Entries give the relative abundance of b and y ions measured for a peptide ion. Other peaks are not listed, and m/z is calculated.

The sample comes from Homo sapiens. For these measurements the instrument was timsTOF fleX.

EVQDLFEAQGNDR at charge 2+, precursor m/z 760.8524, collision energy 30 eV
290.146,23 <y2>
357.177,77 <b3>
461.210,68 <y4>
472.204,37 <b4>
585.288,100 <b5>
589.269,75 <y5>
660.306,75 <y6>
732.356,53 <b6>
789.349,77 <y7>
861.399,11 <b7>
932.436,32 <b8>
936.417,45 <y8>
1049.501,26 <y9>
1060.495,58 <b9>
1164.528,30 <y10>
1292.587,9 <y11>

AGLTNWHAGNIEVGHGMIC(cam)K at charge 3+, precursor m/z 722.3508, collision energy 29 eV
242.150,44 <b3>
307.143,70 <y2>
511.744,42 <b10 2+>
515.744,76 <y9 2+>
572.286,27 <y10 2+>
608.289,48 <y5>
632.807,65 <b12 2+>
643.320,38 <b6>
657.818,33 <y12 2+>
693.337,81 <y13 2+>
745.348,42 <y6>
761.866,100 <y14 2+>
802.370,52 <y7>
851.416,26 <b8>
854.906,48 <y15 2+>
901.438,35 <y8>
962.451,52 <y17 2+>
1009.970,53 <b19 2+>
1018.993,58 <y18 2+>

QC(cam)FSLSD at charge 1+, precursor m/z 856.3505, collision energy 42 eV
289.096,73 <b2>
334.161,73 <y3>
421.193,66 <y4>
436.165,100 <b3>
523.197,84 <b4>
568.261,48 <y5>
636.281,33 <b5>
723.313,71 <b6>
728.292,58 <y6>

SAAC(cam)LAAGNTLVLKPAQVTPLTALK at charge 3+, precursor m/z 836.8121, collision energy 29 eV
390.144,84 <b4>
503.228,58 <b5>
569.845,57 <y11 2+>
574.265,50 <b6>
633.893,100 <y12 2+>
642.419,58 <y6>
645.302,72 <b7>
685.877,78 <b14 2+>
702.324,90 <b8>
739.969,87 <y14 2+>
743.466,34 <y7>
769.922,55 <b16 2+>
816.367,64 <b9>
842.535,70 <y8>
847.035,52 <y16 2+>
904.056,65 <y17 2+>
932.567,49 <y18 2+>
934.009,50 <b19 2+>
968.086,62 <y19 2+>
970.593,18 <y9>
1003.604,89 <y20 2+>
1030.499,23 <b11>
1060.146,55 <y21 2+>
1129.567,32 <b12>
1138.683,64 <y11>

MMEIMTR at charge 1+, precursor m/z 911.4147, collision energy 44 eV
392.131,84 <b3>
407.207,27 <y3>
505.215,31 <b4>
520.291,53 <y4>
636.255,100 <b5>
649.334,80 <y5>
737.303,46 <b6>

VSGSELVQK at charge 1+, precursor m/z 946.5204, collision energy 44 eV
487.324,100 <y4>
573.288,69 <b6>
672.356,60 <b7>
800.415,67 <b8>
847.452,31 <y8>

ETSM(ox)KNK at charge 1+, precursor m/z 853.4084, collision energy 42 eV
261.156,92 <y2>
318.130,59 <b3>
536.286,100 <y4>
593.260,59 <b5>
707.303,28 <b6>
724.366,15 <y6>

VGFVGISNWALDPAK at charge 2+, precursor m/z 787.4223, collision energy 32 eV
304.166,88 <b3>
315.203,34 <y3>
403.234,61 <b4>
430.230,56 <y4>
460.255,46 <b5>
543.314,35 <y5>
573.340,57 <b6>
614.351,48 <y6>
660.372,33 <b7>
774.414,47 <b8>
800.430,15 <y7>
914.473,15 <y8>
960.494,28 <b9>
1001.505,100 <y9>
1031.531,47 <b10>
1114.589,69 <y10>
1144.615,48 <b11>
1171.611,25 <y11>
1259.642,30 <b12>
1270.679,48 <y12>

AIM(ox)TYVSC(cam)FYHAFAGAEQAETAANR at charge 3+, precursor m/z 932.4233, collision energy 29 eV
289.162,57 <y2>
360.199,20 <y3>
430.715,47 <y8 2+>
431.236,54 <y4>
433.212,49 <b4>
532.284,66 <y5>
559.265,35 <y11 2+>
594.784,20 <y12 2+>
596.275,78 <b5>
661.326,7 <y6>
695.343,34 <b6>
732.363,37 <y7>
782.375,46 <b7>
804.355,60 <b13 2+>
839.873,49 <b14 2+>
860.422,39 <y8>
903.903,55 <b16 2+>
968.424,100 <b17 2+>
989.465,35 <y9>
1007.447,50 <y18 2+>
1032.453,50 <b18 2+>
1050.963,22 <y19 2+>
1060.502,35 <y10>
1067.972,38 <b19 2+>
1100.497,80 <y20 2+>
1117.523,9 <y11>
1132.493,57 <b20 2+>
1183.017,55 <b21 2+>
1188.560,9 <y12>
1218.535,42 <b22 2+>
1232.553,21 <y22 2+>
1252.538,22 <b10>
1254.054,34 <b23 2+>
1311.075,37 <b24 2+>

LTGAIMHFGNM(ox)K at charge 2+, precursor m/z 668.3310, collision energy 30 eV
343.198,100 <b4>
408.191,60 <y3>
456.282,27 <b5>
465.213,32 <y4>
612.281,25 <y5>
724.381,23 <b7>
749.340,31 <y6>
871.449,66 <b8>
880.380,45 <y7>
928.471,49 <b9>
993.464,39 <y8>
1042.514,37 <b10>
1064.502,24 <y9>
1121.523,51 <y10>
1222.571,49 <y11>

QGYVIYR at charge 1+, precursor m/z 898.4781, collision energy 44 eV
338.182,86 <y2>
448.219,100 <b4>
550.335,77 <y4>
713.398,49 <y5>
770.420,54 <y6>

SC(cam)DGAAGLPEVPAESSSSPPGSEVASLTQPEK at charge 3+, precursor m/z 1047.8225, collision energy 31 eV
491.155,78 <b5>
562.193,68 <b6>
732.298,100 <b8>
763.888,87 <y15 2+>
1043.003,55 <y21 2+>
1057.462,62 <b11>
1092.537,73 <y22 2+>
1205.585,88 <y24 2+>
1439.738,51 <y14>

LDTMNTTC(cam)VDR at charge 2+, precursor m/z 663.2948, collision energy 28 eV
330.166,95 <b3>
389.214,33 <y3>
461.206,54 <b4>
549.245,63 <y4>
575.249,52 <b5>
650.293,49 <y5>
676.297,51 <b6>
751.340,76 <y6>
865.383,100 <y7>
996.424,8 <y8>
1097.471,35 <y9>
1212.498,24 <y10>

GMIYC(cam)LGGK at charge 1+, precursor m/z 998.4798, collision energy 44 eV
302.153,52 <b3>
374.240,69 <y4>
465.217,73 <b4>
534.270,100 <y5>
625.247,67 <b5>
697.334,88 <y6>
738.331,47 <b6>
795.353,74 <b7>
810.418,54 <y7>
852.374,95 <b8>
941.458,53 <y8>